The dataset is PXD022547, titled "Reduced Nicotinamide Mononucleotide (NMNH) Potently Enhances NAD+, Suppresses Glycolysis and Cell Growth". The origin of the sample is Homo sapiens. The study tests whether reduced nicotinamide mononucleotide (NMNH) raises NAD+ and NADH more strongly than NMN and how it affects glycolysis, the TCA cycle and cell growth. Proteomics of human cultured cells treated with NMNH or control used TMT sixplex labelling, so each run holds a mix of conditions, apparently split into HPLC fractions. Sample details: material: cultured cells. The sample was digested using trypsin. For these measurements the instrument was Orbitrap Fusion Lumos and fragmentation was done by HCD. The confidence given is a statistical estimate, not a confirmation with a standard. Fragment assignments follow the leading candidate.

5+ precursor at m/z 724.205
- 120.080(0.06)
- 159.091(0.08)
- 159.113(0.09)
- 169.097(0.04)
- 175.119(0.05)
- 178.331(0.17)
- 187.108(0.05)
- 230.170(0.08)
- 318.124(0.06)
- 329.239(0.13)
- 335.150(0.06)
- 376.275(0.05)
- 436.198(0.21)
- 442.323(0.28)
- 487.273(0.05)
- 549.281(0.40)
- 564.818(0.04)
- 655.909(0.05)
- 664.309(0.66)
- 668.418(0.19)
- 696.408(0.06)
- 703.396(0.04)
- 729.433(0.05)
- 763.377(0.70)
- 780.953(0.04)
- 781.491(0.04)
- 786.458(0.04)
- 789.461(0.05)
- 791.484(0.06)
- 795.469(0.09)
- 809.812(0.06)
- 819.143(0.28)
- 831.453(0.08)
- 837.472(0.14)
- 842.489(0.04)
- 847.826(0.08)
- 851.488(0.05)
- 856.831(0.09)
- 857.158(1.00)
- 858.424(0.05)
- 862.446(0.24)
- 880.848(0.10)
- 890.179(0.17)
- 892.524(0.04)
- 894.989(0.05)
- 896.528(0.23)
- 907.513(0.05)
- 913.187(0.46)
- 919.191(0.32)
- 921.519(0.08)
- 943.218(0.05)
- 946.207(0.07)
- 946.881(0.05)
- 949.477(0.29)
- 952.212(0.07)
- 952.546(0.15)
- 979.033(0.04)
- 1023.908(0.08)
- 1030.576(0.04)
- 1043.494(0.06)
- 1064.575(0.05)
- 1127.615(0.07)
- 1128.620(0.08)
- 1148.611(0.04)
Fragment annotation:
  857.158 b20 3+
  763.377 y6
  664.309 y5
  549.281 y4
  919.191 b22 3+
  949.477 y8
  819.143 b19 3+
  442.323 b2
  862.446 y7
  896.528 b6
  436.198 y3
  668.418 b4
  890.179 b21 3+
  952.546 b23 3+ 13C
  329.239 b1
  795.469 b18 3+
  159.113 int(VS-CO)
  230.170 intact tag
  952.212 b23 3+
  120.080 imm. F
  696.408 b15 3+
  318.124 y2-NH3
  791.484 b11 2+
  335.150 y2
  175.119 y1
  729.433 b16 3+
  655.909 b8 2+
  187.108 int(VS)
  892.524 b13 2+
  169.097 int(VS-H2O)
Proposed peptide: [TMT6plex]-VIPELN[Deamidated]GK[TMT6plex]LTGMAFRVPTANVSVVDLTC[Carbamidomethyl]R
Probability correct: 99%
Mods: a TMT 6/10/11-plex tag on the N-terminus, deamidation on N6, a TMT 6/10/11-plex tag on K8 and carbamidomethylation on C28 | Monoisotopic mass: 3615.9886 Da | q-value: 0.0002 | Observed mass: 3615.989 Da